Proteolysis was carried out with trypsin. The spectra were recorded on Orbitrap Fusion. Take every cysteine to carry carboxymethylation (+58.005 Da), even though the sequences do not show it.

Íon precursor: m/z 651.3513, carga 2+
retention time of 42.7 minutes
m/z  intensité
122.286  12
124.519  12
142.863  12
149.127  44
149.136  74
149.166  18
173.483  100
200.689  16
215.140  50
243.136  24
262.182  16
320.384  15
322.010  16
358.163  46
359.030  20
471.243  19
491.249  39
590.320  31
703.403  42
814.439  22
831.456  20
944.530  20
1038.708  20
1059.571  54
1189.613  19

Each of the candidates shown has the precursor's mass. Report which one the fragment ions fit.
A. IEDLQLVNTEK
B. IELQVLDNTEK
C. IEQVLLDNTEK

Final answer: A, IEDLQLVNTEK.

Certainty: 0.99
Annotated peaks: y9 1059.571 | a2 215.140 | b3 358.163 | y6 703.403 | y4 491.249 | y5 590.320 | b2 243.136 | y7-NH3 814.439 | y8 944.530 | y7 831.456 | b4 471.243